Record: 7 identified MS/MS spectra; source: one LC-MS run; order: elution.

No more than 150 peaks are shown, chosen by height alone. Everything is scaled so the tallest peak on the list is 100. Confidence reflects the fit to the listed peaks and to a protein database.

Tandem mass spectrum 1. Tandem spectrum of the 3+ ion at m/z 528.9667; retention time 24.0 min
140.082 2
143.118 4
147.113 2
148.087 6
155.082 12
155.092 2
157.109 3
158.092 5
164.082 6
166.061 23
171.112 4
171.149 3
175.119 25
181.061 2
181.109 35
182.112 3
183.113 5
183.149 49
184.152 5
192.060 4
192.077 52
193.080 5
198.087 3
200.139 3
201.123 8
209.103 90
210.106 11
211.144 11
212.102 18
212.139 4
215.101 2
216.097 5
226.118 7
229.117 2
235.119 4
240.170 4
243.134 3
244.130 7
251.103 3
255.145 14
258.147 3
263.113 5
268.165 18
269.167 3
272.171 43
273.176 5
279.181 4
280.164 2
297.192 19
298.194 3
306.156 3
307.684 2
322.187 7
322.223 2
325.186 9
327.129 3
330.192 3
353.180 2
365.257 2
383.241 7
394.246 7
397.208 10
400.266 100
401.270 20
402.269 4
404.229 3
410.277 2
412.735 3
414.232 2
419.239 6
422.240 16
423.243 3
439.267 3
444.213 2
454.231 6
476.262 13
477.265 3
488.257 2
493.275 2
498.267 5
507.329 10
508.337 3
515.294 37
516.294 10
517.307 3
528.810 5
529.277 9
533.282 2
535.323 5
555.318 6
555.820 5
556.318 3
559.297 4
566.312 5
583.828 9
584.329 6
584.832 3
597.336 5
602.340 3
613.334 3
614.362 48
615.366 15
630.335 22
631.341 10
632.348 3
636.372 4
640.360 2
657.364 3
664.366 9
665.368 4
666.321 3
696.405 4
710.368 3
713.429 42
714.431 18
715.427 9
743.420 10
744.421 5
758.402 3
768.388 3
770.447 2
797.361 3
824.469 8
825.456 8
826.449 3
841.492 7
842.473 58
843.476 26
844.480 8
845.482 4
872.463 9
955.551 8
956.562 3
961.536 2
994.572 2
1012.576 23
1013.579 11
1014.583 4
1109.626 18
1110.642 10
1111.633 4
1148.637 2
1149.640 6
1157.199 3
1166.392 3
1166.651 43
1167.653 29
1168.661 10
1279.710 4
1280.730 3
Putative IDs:
#1 AHPIGPGIEVVDKPR (0.99)
Precursor error: -0.1 ppm
Explained intensity: 76%
Cleavages seen: 13 of 14
Neutral mass: 1583.878 Da
Fragment matches: 143.118 = internal IG-CO | 155.082 = internal GP | 157.109 = y1-H2O | 158.092 = y1-NH3 | 171.112 = internal IG | 175.119 = y1 | 181.109 = a2 | 182.112 = a2 M+1 | 183.149 = internal PI-CO | 184.152 = internal PI-CO M+1 | 201.123 = internal EV-CO | 209.103 = b2 | 210.106 = b2 M+1 | 211.144 = internal PI | 212.102 = internal GPG | 215.101 = internal VD | 229.117 = internal EV | 235.119 = internal HP | 243.134 = internal IE | 244.130 = internal DK | 255.145 = y2-NH3 | 258.147 = y4^2+ | 268.165 = internal PIG | 269.167 = internal PIG M+1 | 272.171 = y2 | 273.176 = y2 M+1 | 306.156 = b3 | 307.684 = y5^2+ | 325.186 = internal IGPG | 383.241 = y3-NH3 | 397.208 = internal PGIE | 400.266 = y3 | 401.270 = y3 M+1 | 412.735 = y7-H2O^2+ | 419.239 = b4 | 422.240 = internal PIGPG | 423.243 = internal PIGPG M+1 | 476.262 = b5 | 477.265 = b5 M+1 | 498.267 = y4-NH3 | 515.294 = y4 | 516.294 = y4 M+1 | 535.323 = internal PIGPGI | 555.318 = y10^2+ | 555.820 = y10^2+ M+1 | 556.318 = y10^2+ M+2 | 583.828 = y11^2+ | 584.329 = y11^2+ M+1 | 584.832 = y11^2+ M+2 | 597.336 = y5-NH3 | 602.340 = a7 | 614.362 = y5 | 615.366 = y5 M+1 | 630.335 = b7 | 631.341 = b7 M+1 | 632.348 = b7 M+2 | 657.364 = b13^2+ | 696.405 = y6-NH3 | 713.429 = y6 | 714.431 = y6 M+1 | 715.427 = a8 | 743.420 = b8 | 744.421 = b8 M+1 | 824.469 = y7-H2O | 842.473 = y7 | 843.476 = y7 M+1 | 844.480 = y7 M+2 | 845.482 = y7 M+3 | 872.463 = b9 | 955.551 = y8 | 956.562 = y8 M+1 | 994.572 = y9-H2O | 1012.576 = y9 | 1013.579 = y9 M+1 | 1014.583 = y9 M+2 | 1109.626 = y10 | 1148.637 = y11-H2O | 1166.651 = y11 | 1167.653 = y11 M+1 | 1168.661 = y11 M+2

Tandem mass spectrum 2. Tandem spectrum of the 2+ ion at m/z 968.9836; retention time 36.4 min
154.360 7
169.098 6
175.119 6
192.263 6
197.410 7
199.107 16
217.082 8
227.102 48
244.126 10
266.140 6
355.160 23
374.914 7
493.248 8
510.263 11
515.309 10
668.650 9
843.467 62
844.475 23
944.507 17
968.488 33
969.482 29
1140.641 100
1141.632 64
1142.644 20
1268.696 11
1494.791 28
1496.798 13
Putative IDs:
#1 SEPEPEQPVTPSGGVSALR (0.90)
Precursor error: -0.6 ppm
Explained intensity: 58%
Cleavages seen: 7 of 18
Neutral mass: 1935.953 Da
Fragment matches: 175.119 = y1 | 199.107 = internal TP | 217.082 = b2 | 227.102 = internal EP | 355.160 = internal PEQ | 843.467 = y9 | 844.475 = y9 M+1 | 944.507 = y10 | 1140.641 = y12 | 1268.696 = y13 | 1494.791 = y15

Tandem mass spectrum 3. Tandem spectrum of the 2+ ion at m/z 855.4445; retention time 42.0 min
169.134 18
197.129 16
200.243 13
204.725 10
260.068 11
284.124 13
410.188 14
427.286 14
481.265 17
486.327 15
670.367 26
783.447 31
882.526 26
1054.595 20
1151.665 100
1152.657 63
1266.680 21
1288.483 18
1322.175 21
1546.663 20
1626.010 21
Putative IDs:
#1 TGPSTDPTAVLGPVQNR (0.90)
Precursor error: +0.0 ppm
Explained intensity: 51%
Cleavages seen: 6 of 16
Neutral mass: 1708.874 Da
Fragment matches: 169.134 = internal PV-CO | 197.129 = internal PV | 670.367 = y6 | 783.447 = y7 | 882.526 = y8 | 1054.595 = y10 | 1151.665 = y11 | 1266.680 = y12

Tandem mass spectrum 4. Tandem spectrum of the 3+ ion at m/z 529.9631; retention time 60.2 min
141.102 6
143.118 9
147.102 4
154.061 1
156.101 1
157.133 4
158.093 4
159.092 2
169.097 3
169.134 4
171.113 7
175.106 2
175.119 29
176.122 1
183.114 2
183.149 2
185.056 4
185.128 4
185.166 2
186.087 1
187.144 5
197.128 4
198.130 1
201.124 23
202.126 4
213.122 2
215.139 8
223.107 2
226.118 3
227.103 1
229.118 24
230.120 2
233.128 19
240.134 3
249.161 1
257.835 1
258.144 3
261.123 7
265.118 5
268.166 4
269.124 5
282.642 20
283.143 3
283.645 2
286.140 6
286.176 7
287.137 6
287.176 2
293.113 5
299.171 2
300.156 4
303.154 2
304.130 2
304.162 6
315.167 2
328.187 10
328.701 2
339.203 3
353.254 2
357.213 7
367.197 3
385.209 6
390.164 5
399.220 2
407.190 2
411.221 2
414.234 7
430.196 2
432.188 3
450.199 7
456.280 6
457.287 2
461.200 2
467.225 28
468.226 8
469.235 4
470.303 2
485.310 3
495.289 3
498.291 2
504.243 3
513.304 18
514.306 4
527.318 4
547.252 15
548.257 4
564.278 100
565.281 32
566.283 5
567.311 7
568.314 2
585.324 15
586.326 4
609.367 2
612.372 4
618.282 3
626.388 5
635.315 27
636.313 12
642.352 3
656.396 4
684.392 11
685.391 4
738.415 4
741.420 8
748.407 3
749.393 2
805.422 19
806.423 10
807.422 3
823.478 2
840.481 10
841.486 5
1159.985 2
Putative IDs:
#1 DLVKEVVGLAPYER (0.99)
Precursor error: +0.4 ppm
Explained intensity: 75%
Cleavages seen: 12 of 13
Neutral mass: 1586.867 Da
Fragment matches: 141.102 = internal AP-CO | 143.118 = internal GL-CO | 157.133 = internal LA-CO | 158.093 = y1-NH3 | 169.097 = internal AP | 171.113 = internal GL | 175.119 = y1 | 176.122 = y1 M+1 | 185.128 = internal LA | 201.124 = a2 | 202.126 = a2 M+1 | 229.118 = b2 | 230.120 = b2 M+1 | 233.128 = internal PY-CO | 240.134 = internal KE-H2O | 258.144 = internal KE | 261.123 = internal PY | 265.118 = internal YE-CO | 282.642 = y4^2+ | 283.143 = y4^2+ M+1 | 283.645 = y4^2+ M+2 | 287.137 = y2-NH3 | 293.113 = internal YE | 304.162 = y2 | 328.187 = b3 | 339.203 = internal GLAP | 357.213 = internal VKE | 385.209 = internal EVVG | 390.164 = internal PYE | 450.199 = y3-NH3 | 456.280 = b4 | 457.287 = b4 M+1 | 461.200 = internal APYE | 467.225 = y3 | 468.226 = y3 M+1 | 547.252 = y4-NH3 | 548.257 = y4-NH3 M+1 | 564.278 = y4 | 565.281 = y4 M+1 | 566.283 = y4 M+2 | 567.311 = b5-H2O | 568.314 = b5-H2O M+1 | 585.324 = b5 | 586.326 = b5 M+1 | 618.282 = y5-NH3 | 635.315 = y5 | 636.313 = y5 M+1 | 656.396 = a6 | 684.392 = b6 | 685.391 = b6 M+1 | 805.422 = y7 | 806.423 = y7 M+1 | 807.422 = y7 M+2 | 840.481 = b8 | 841.486 = b8 M+1

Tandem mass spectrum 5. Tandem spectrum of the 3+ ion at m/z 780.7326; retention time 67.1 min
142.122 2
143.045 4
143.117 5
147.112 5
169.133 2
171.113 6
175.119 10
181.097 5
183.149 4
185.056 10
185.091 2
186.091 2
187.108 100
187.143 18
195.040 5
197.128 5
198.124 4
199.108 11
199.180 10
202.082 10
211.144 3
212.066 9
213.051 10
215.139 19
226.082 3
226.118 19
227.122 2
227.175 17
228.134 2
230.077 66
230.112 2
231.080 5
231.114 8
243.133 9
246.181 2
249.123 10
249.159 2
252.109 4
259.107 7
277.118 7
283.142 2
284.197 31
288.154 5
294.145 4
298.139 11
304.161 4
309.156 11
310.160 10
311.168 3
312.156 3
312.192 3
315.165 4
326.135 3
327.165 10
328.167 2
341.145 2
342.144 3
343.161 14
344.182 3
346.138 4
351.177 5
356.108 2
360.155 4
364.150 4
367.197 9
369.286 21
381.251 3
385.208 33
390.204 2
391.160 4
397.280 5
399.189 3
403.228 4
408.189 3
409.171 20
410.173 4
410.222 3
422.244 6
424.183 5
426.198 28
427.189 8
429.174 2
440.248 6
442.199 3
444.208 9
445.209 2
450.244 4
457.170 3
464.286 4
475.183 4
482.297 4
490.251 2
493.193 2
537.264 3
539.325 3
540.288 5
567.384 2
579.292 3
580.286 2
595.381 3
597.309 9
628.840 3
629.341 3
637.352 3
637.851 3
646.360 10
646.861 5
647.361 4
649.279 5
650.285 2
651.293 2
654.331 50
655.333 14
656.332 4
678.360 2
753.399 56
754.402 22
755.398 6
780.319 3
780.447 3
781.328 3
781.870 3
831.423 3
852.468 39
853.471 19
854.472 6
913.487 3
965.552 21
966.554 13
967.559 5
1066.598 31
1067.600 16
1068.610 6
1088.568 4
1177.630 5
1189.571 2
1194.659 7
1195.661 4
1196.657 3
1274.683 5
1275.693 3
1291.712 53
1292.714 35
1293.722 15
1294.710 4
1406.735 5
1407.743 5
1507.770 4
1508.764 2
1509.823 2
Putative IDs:
#1 DNLTIEFTDPQTLVVGGHVER (0.99)
Precursor error: +0.1 ppm
Explained intensity: 62%
Cleavages seen: 16 of 20
Neutral mass: 2339.176 Da
Fragment matches: 175.119 = y1 | 187.143 = internal LT-CO | 197.128 = internal LT-H2O | 198.124 = internal PQ-CO | 202.082 = a2 | 212.066 = b2-H2O | 213.051 = b2-NH3 | 215.139 = internal LT | 226.118 = internal PQ | 227.122 = internal PQ M+1 | 228.134 = internal NL | 230.077 = b2 | 230.112 = internal QT | 231.080 = b2 M+1 | 231.114 = internal FT-H2O | 243.133 = internal IE | 249.123 = internal FT | 252.109 = internal GGH | 259.107 = internal EF-H2O | 277.118 = internal EF | 304.161 = y2 | 309.156 = internal PQT-H2O | 315.165 = a3 | 326.135 = b3-NH3 | 327.165 = internal PQT | 328.167 = internal PQT M+1 | 341.145 = internal DPQ | 343.161 = b3 | 344.182 = internal TIE | 346.138 = internal FTD-H2O | 351.177 = internal VGGH | 364.150 = internal FTD | 390.204 = internal IEF | 403.228 = y3 | 426.198 = b4-H2O | 440.248 = internal PQTL | 444.208 = b4 | 445.209 = b4 M+1 | 493.193 = internal EFTD | 540.288 = y4 | 580.286 = y5-NH3 | 597.309 = y5 | 637.352 = y12-H2O^2+ | 637.851 = y12-H2O^2+ M+1 | 646.360 = y12^2+ | 646.861 = y12^2+ M+1 | 647.361 = y12^2+ M+2 | 654.331 = y6 | 655.333 = y6 M+1 | 656.332 = y6 M+2 | 753.399 = y7 | 754.402 = y7 M+1 | 852.468 = y8 | 853.471 = y8 M+1 | 854.472 = y8 M+2 | 965.552 = y9 | 966.554 = y9 M+1 | 967.559 = y9 M+2 | 1066.598 = y10 | 1067.600 = y10 M+1 | 1068.610 = y10 M+2 | 1177.630 = y11-NH3 | 1194.659 = y11 | 1195.661 = y11 M+1 | 1196.657 = y11 M+2 | 1274.683 = y12-NH3 | 1275.693 = y12-NH3 M+1 | 1291.712 = y12 | 1292.714 = y12 M+1 | 1293.722 = y12 M+2 | 1406.735 = y13 | 1407.743 = y13 M+1

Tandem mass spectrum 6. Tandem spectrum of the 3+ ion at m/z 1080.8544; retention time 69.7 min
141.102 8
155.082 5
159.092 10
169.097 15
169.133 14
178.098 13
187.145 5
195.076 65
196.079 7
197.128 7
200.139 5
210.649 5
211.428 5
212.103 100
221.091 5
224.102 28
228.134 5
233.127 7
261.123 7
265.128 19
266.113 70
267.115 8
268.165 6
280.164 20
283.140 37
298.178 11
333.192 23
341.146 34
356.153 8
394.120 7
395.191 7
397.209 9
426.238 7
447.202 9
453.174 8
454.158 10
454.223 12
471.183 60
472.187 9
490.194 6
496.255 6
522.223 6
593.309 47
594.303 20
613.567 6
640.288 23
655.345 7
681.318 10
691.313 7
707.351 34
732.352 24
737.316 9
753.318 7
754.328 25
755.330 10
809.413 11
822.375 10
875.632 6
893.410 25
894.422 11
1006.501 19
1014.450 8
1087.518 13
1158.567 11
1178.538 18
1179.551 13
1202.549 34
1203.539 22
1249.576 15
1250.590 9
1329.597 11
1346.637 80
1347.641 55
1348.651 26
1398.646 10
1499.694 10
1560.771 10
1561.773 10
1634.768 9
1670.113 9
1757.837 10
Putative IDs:
#1 NPAPGSNDPLKYDDPVTLPAGDIADNPYWK (0.90)
Precursor error: +0.1 ppm
Explained intensity: 70%
Cleavages seen: 14 of 29
Neutral mass: 3239.541 Da
Fragment matches: 141.102 = internal PA-CO | 155.082 = internal PG | 159.092 = W immonium | 169.097 = internal PA | 169.133 = internal PV-CO | 195.076 = b2-NH3 | 196.079 = b2-NH3 M+1 | 197.128 = internal PV | 212.103 = b2 | 233.127 = internal PY-CO | 261.123 = internal PY | 265.128 = b3-H2O | 266.113 = b3-NH3 | 267.115 = b3-NH3 M+1 | 280.164 = internal PVT-H2O | 283.140 = b3 | 298.178 = internal PVT | 333.192 = y2 | 341.146 = internal PAGD | 447.202 = internal PYW | 471.183 = internal PGSND | 472.187 = internal PGSND M+1 | 490.194 = internal DNPY | 496.255 = y3 | 522.223 = internal KYDD | 593.309 = y4 | 707.351 = y5 | 732.352 = internal PLKYDD | 753.318 = b8 | 822.375 = y6 | 893.410 = y7 | 1006.501 = y8 | 1178.538 = y10 | 1179.551 = y10 M+1 | 1249.576 = y11 | 1250.590 = y11 M+1 | 1329.597 = y12-NH3 | 1346.637 = y12 | 1347.641 = y12 M+1 | 1348.651 = y12 M+2 | 1560.771 = y14 | 1561.773 = y14 M+1

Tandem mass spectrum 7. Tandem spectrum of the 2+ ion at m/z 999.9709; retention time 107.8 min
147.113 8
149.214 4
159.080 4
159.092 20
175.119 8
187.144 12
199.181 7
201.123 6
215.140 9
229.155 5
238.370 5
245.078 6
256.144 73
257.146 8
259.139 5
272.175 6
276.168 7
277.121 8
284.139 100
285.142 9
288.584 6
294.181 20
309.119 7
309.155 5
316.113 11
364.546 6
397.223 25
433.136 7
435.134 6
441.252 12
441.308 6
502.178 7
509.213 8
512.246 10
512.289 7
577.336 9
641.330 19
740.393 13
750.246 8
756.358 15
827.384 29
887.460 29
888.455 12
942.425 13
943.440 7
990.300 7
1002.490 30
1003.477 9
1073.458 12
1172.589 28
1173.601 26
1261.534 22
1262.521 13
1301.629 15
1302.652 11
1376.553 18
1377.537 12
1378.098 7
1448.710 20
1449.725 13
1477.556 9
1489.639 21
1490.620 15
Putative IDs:
#1 LLPWLDGMMDADEAFFK (0.99)
Precursor error: +0.3 ppm
Explained intensity: 30%
Cleavages seen: 13 of 16
Neutral mass: 1997.927 Da
Fragment matches: 147.113 = y1 | 159.092 = W immonium | 199.181 = a2 | 294.181 = y2 | 316.113 = internal ADE | 397.223 = internal LPW | 441.252 = y3 | 512.289 = y4 | 641.330 = y5 | 756.358 = y6 | 827.384 = y7 | 942.425 = y8 | 943.440 = y16^2+ | 1073.458 = y9 | 1261.534 = y11 | 1376.553 = y12 | 1489.639 = y13

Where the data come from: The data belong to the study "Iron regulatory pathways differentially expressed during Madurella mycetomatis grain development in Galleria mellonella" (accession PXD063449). Taxon: Madurella mycetomatis. Mycelia grown 7 days in iron-deplete medium, ground in liquid nitrogen, SDS lysis, FASP tryptic digest; 250 ng peptides on Dionex RSLCnano with Q Exactive, 2 h 13 min gradient, Top15 DDA; Proteome Discoverer search. Recorded for this sample: strain: MM55; material: mycelia; treatment: iron limitation; time: 7 days; medium: iron-deplete yeast nitrogen base with glucose and glutamine, pH 6.5; extract: SDS lysate, FASP tryptic digest. Protease: trypsin. Data were collected with HCD fragmentation on Q Exactive.